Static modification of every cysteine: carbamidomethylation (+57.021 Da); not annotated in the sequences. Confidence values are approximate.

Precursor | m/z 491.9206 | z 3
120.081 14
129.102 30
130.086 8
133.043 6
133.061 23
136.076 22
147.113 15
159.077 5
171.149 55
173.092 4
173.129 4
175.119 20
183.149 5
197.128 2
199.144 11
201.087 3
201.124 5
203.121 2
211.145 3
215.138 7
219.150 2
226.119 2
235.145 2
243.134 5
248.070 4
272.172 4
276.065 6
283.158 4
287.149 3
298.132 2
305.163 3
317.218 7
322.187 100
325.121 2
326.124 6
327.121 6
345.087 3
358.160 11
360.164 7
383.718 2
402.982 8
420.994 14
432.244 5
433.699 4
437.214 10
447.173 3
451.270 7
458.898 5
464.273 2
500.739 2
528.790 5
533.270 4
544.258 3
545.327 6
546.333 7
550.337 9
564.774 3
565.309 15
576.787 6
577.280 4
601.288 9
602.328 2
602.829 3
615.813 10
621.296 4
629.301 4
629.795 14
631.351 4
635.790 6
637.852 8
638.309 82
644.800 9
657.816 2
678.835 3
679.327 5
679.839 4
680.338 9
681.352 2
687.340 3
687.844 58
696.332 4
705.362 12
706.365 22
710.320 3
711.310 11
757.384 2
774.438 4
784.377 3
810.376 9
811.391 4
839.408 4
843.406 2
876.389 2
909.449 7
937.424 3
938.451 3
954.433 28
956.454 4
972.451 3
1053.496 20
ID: VVFREYDKDFR
How sure: almost certain, 99%
Modified residues: none | Monoisotopic mass: 1472.7412 Da | Mass error: -0.8 ppm | Explained intensity: 51% | From protein: ferroxidase (f5, A0A8C4P120) | Position in protein: 62-72 | Species: Dicentrarchus labrax | Observed mass: 1472.740 Da | Residues whose order the peaks leave open: R4-E5
Labelled peaks: imm(F) 120.081, imm(Y) 136.076, a2 171.149, y1 175.119, b2 199.144, y4²⁺ 283.158, y2-NH3 305.163, y2 322.187, y3 437.214, y10³⁺ 458.898, y8²⁺ 564.774, y4 565.309, b9²⁺ 576.787, y9-H2O²⁺ 629.301, y9-NH3²⁺ 629.795, b5 631.351, y9²⁺ 638.309, y10-H2O²⁺ 678.835, y10-NH3²⁺ 679.327, y5 680.338, y10²⁺ 687.844, y6 843.406, b7 909.449, y7-H2O 954.433
Probably mixed in: DCCLDGIK (2+), giving y1 147.113, b2 276.065, y3 317.218, y4 432.244, y5 545.327, y6 705.362

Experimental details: Source species: Dicentrarchus labrax. Sample conditions: material: blood serum. Proteins were cut into peptides with trypsin. Source instrument: Orbitrap Exploris 480.